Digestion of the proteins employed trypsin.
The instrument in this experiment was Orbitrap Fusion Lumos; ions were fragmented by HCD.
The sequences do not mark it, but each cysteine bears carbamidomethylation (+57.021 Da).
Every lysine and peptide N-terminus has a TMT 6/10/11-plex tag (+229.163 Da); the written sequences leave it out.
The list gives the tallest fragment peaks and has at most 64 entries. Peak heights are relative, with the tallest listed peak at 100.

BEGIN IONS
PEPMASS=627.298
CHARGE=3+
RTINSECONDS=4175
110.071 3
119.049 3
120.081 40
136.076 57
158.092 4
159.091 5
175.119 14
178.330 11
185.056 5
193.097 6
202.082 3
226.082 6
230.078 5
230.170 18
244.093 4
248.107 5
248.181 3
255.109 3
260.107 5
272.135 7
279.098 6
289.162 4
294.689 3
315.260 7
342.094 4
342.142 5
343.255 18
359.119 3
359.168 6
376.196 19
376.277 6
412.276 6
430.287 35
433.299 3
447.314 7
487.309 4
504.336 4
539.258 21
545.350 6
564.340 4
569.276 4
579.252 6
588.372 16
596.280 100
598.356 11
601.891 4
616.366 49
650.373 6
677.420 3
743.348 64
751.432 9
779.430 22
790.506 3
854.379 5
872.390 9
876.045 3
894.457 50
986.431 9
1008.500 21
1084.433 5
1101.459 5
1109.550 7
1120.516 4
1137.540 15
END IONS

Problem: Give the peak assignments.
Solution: 175.119 y1, 289.162 y2, 376.196 y3, 539.258 y4, 596.280 y5, 743.348 y6, 872.390 y7, 986.431 y8, 1101.459 y9, 343.255 b1, 430.287 b2, 616.366 b3, 779.430 b4, 894.457 b5, 1008.500 b6, 1137.540 b7, 158.092 y1-NH3, 272.135 y2-NH3, 359.168 y3-NH3, 579.252 y5-NH3, 854.379 y7-H2O, 1084.433 y9-NH3, 412.276 b2-H2O, 598.356 b3-H2O, 1120.516 b7-NH3, 315.260 a1, 588.372 a3, 751.432 a4, 1109.550 a7, 202.082 internal SN, 226.082 internal NE-H2O, 230.078 internal DN, 244.093 internal NE, 279.098 internal YD, 359.119 internal DNE, 120.081 imm F, 136.076 imm Y, 159.091 imm W, 230.170 tag ion

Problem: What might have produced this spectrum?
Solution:
1) ISWYDNEFGYSNR 0.99

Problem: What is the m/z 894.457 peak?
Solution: Identity of m/z 894.457: b5 - the first 5 residues (ISWYD), charge 1+.